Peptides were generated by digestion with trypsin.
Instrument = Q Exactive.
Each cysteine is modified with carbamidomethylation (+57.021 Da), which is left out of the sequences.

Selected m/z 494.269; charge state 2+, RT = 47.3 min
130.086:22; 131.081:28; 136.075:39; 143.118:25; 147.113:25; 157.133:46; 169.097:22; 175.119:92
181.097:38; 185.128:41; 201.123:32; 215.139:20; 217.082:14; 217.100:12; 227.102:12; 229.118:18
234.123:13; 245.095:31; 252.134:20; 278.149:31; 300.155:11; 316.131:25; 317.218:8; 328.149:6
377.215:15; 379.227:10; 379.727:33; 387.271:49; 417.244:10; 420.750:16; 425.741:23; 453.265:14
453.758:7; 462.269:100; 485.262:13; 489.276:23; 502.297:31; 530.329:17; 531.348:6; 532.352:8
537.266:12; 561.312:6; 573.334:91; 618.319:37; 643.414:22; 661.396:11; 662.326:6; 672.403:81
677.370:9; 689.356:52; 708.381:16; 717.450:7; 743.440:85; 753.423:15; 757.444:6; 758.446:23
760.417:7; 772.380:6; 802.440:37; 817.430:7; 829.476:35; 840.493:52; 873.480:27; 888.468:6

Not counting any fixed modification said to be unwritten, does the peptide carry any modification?
Modified: yes (oxidation on M1).

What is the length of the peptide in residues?
Its length is 9 residues.

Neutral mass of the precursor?
986.523 Da, the result of (m/z minus 1.00728) times 2.

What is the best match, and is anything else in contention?
M(+15.99)PAVADLVR
Confidence: secure

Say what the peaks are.
y1 175.119; y3 387.271; y4 502.297; y5 573.334; y6 672.403; y7 743.440; y8 840.493; y8(2+) 420.750; b2 245.095; b3 316.131; b2-CH4SO 181.097; b3-CH4SO 252.134; b6-CH4SO 537.266; a2 217.100; precursor-CH4SO(2+) 462.269; precursor-H2O(2+) 485.262; internal-ADL 300.155

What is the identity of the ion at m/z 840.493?
The ion y8 accounts for m/z 840.493: the last 8 residues (PAVADLVR), charge 1+.

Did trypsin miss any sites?
No, none.

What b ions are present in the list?
b2 and b3.

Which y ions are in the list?
y1, y3, y4, y5, y6, y7 and y8.